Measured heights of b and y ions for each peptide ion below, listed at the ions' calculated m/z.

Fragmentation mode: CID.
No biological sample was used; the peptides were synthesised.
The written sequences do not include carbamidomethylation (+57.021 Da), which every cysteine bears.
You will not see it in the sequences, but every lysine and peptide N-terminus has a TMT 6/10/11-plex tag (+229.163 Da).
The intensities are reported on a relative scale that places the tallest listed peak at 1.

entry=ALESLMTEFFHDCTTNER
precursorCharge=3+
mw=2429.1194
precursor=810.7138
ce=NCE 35
Ion m/z,Height,assignment
301.207,0.02,b1+
414.291,0.02,b2+
418.204,0.01,y3+
516.712,0.15,y8++
519.252,0.03,y4+
543.334,0.10,b3+
590.246,0.05,y9++
620.300,0.04,y5+
630.366,0.07,b4+
663.780,0.07,y10++
728.302,0.02,y11++
743.450,0.20,b5+
768.392,1.00,b11++
778.825,0.06,y12++
780.331,0.26,y6+
825.905,0.09,b12++
844.346,0.01,y13++
874.491,0.12,b6+
895.357,0.30,y7+
905.921,0.03,b13++
944.404,0.02,y15++
956.445,0.02,b14++
975.538,0.06,b7+
1032.416,0.25,y8+
1063.990,0.03,b16++
1065.467,0.03,y17++
1104.581,0.18,b8+
1128.511,0.09,b17++
1179.485,0.10,y9+
1251.649,0.08,b9+
1326.553,0.04,y10+
1398.718,0.08,b10+
1455.596,0.02,y11+

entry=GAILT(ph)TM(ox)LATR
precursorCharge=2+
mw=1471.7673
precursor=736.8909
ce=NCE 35
Ion m/z,Height,assignment
276.167,0.04,y2+
287.192,0.05,b1+
347.204,0.07,y3+
358.229,0.12,b2+
445.196,0.01,y7++
460.288,0.12,y4+
471.313,0.17,b3+
501.738,0.03,y8++
558.280,0.02,y9++
584.397,0.19,b4+
593.799,0.01,y10++
607.323,0.09,y5+
708.371,1.00,y6+
765.411,0.02,b5+
866.459,0.02,b6+
889.385,0.03,y7+
1002.469,0.06,y8+
1013.494,0.06,b7+
1115.553,0.04,y9+
1126.578,0.07,b8+
1186.590,0.02,y10+
1197.615,0.05,b9+
1298.663,0.03,b10+

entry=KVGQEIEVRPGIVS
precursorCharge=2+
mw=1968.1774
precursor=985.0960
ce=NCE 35
Ion m/z,Height,assignment
472.277,0.04,y5+
587.428,0.42,b1+
613.841,0.01,y11++
621.877,0.29,b7++
628.378,0.11,y6+
671.411,0.09,b8++
686.497,0.17,b2+
727.446,0.89,y7+
743.518,0.06,b3+
749.461,0.39,b9++
826.498,0.09,b11++
856.489,0.08,y8+
871.577,0.19,b4+
883.040,0.53,b12++
932.575,1.00,b13++
969.573,0.24,y9+
1000.619,0.28,b5+
1098.615,0.09,y10+
1113.703,0.15,b6+
1226.674,0.04,y11+
1242.746,0.85,b7+
1283.695,0.33,y12+
1341.814,0.12,b8+
1382.764,0.39,y13+
1497.915,0.03,b9+

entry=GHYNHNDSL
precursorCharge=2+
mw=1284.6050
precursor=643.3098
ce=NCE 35
Ion m/z,Height,assignment
219.134,0.01,y2+
419.712,0.07,b5++
424.251,0.08,b2+
431.688,0.02,y7++
448.204,0.04,y4+
476.733,0.34,b6++
534.246,1.00,b7++
577.762,0.43,b8++
585.263,0.16,y5+
587.314,0.25,b3+
699.306,0.04,y6+
701.357,0.16,b4+
838.416,0.16,b5+
862.369,0.05,y7+

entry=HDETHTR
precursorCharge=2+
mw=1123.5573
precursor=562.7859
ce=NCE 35
Ion m/z,Height,assignment
175.119,0.11,y1+
276.167,0.05,y2+
322.162,0.03,y5++
367.229,0.11,b1+
379.675,0.01,y6++
413.226,0.06,y3+
425.206,0.07,b5++
475.730,0.14,b6++
482.256,1.00,b2+
514.273,0.46,y4+
611.299,0.33,b3+
643.316,0.79,y5+
712.346,0.12,b4+
758.343,0.24,y6+
849.405,0.10,b5+
950.453,0.11,b6+